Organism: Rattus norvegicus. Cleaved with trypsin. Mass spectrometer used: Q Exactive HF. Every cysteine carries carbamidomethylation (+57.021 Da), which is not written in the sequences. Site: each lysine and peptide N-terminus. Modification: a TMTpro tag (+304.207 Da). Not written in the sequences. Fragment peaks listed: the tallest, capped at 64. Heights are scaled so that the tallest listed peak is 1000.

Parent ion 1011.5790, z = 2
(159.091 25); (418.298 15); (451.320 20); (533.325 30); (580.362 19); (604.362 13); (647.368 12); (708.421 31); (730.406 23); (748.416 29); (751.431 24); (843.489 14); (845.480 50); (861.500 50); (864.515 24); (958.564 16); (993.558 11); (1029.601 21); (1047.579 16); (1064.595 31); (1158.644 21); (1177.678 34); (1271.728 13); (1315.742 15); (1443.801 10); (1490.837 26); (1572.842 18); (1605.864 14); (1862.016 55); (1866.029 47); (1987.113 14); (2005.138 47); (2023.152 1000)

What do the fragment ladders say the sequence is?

The precursor ion at m/z 1011.5790 carries charge 2+, so its neutral mass is 2021.143 Da.

y ions read from the C-terminal end; the starting point is water plus a proton (19.018):
y1 451.320: +432.302 = K(+304.21)
y2 580.362: +129.042 = E
y3 708.421: +128.059 = Q
y4 845.480: +137.059 = H
y5 958.564: +113.084 = L/I
y6 1029.601: +71.037 = A
y7 1158.644: +129.043 = E
y8 1271.728: +113.084 = L/I
Remainder from the last y ion to MH+: 750.42 = a stretch of undetermined residues

b series read N-terminus first; origin at a proton (1.007):
b1 418.298: +417.291 = L/I with the terminal +304.21
b2 533.325: +115.027 = D
b3 604.362: +71.037 = A
b4 751.431: +147.069 = F
b5 864.515: +113.084 = L/I
b6 993.558: +129.043 = E
b7 1064.595: +71.037 = A
b8 1177.678: +113.083 = L/I

The peptide LDAFIEALHQEK is the match, with a theoretical mass of 2021.144 Da. These steps cannot tell L from I.

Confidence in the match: very strong, 99%
Interpreted peaks:
418.298	b1
451.320	y1
533.325	b2
580.362	y2
604.362	b3
708.421	y3
751.431	b4
845.480	y4
864.515	b5
958.564	y5
993.558	b6
1029.601	y6
1064.595	b7
1158.644	y7
1177.678	b8
1271.728	y8